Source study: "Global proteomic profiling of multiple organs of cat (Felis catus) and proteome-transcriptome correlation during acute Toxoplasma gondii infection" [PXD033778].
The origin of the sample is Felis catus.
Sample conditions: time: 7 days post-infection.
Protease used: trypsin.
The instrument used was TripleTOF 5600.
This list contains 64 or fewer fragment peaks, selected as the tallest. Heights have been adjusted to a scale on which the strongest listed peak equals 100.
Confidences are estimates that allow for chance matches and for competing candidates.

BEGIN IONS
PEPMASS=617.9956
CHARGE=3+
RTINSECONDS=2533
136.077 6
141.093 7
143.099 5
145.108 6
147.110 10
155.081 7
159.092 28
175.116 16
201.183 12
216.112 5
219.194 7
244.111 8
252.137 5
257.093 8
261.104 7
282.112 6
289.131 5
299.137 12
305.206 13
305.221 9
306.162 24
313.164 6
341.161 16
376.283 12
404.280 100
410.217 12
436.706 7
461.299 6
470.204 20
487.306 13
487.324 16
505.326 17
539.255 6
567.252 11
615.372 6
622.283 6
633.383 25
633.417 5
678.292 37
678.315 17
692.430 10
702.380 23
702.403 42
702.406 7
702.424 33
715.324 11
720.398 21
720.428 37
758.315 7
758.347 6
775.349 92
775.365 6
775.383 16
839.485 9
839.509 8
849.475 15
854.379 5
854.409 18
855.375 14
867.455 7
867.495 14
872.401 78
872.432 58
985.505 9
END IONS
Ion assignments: y1 175.116, y2 306.162, y5 678.292, y6 775.349, y7 872.401, y7(2+) 436.706, y8 985.505, b1 404.280, b2 505.326, b3 633.383, b4 720.428, b5 867.495, y2-17 289.131, y6-17 758.315, y7-18 854.409, y7-17 855.375, b2-18 487.324, b3-18 615.372, b4-18 702.406, b5-18 849.475, a1 376.283, a5 839.485, int(PG) 155.081, int(PGW) 341.161, int(PGWE) 470.204, int(PPGWE) 567.252, imm. W 159.092
Matches:
1. [+304.2054]-VTQSFLPPGWEMR, confident, 99%
Modified residues: an iTRAQ 8-plex tag on the N-terminus | From protein: HECT-type E3 ubiquitin transferase (NEDD4L, A0ABI7Y2E5) | Location: 747-759 | Measured neutral mass: 1850.965 Da